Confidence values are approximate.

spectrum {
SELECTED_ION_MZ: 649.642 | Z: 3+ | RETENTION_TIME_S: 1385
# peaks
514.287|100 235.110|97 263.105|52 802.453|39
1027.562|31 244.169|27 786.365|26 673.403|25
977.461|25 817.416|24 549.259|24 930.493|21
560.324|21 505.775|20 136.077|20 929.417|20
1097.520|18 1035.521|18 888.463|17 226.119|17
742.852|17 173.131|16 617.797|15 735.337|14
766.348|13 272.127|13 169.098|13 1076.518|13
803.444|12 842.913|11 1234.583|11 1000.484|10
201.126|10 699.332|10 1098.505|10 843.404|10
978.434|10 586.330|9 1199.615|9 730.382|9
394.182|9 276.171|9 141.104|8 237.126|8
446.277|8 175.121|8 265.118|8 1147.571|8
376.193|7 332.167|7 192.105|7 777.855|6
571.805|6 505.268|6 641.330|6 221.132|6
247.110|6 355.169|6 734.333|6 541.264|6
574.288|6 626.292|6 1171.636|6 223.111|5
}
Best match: DFLSSYSAVNQGHC(+57.02)HPK
Estimated confidence: confident
Monoisotopic mass: 1945.8741 Da; Share of listed intensity explained: 36%; Bond coverage: 11 of 16; Protein match: Ornithine aminotransferase, mitochondrial (OAT, P04181); Residues: 80-96; Neutral mass: 1945.904 Da; Cleavage: one end was not made by the enzyme
Ion assignments:
244.17 y2
541.26 y4
735.34 y6
977.46 y8
1076.52 y9
1147.57 y10
574.29 y10++
1234.58 y11
617.80 y11++
699.33 y12++
742.85 y13++
786.37 y14++
842.91 y15++
263.11 b2
376.19 b3
734.33 y13-NH3++
777.86 y14-NH3++
235.11 a2
136.08 immonium Y

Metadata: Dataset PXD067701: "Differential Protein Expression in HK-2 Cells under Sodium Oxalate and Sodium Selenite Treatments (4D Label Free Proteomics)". The sample under study is from Homo sapiens. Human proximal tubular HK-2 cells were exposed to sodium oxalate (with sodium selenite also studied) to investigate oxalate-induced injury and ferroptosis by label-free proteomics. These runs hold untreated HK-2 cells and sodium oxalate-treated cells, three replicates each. Conditions of this sample: strain: HK-2; material: cells. The peptides result from digestion with trypsin. The mass spectrometer used was Q Exactive, with HCD as the fragmentation method.